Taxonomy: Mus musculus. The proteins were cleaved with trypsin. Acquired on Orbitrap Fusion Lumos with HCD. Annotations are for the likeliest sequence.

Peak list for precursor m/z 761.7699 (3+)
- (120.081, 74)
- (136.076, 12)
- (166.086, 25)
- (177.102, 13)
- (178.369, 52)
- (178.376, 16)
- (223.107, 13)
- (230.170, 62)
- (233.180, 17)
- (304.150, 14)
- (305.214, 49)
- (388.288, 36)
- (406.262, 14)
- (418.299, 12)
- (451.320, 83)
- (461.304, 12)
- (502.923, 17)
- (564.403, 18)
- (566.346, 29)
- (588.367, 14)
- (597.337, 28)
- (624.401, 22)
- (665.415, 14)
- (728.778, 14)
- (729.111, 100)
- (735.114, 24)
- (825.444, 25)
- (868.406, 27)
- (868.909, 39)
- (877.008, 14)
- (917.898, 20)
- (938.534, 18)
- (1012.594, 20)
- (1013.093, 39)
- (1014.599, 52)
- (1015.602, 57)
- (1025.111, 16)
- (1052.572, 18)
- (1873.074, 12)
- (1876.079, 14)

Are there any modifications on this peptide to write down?
Yes, the peptide is modified: a TMTpro tag on the N-terminus, phosphorylation on S3, a TMTpro tag on K4, carbamidomethylation on C8 and a TMTpro tag on K11.

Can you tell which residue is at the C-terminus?
K (lysine).

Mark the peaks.
y1 (451.320); y2 (566.346); y3 (665.415); y4 (825.444); y5 (938.534); y6 (1052.572); b1 (406.262); b3-H3PO4 (588.367); b6-H3PO4^2 (624.401); p-H3PO4^3 (729.111); whole tag (305.214)

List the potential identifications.
1. [TMTpro]-TLS[Phospho]K[TMTpro]LNLC[Carbamidomethyl]VDK[TMTpro]	near certain, 99%

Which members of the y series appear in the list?
y1, y2, y3, y4, y5 and y6.

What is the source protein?
Protein ITPRID2 (Itprid2, Q922B9), residues 297 to 307.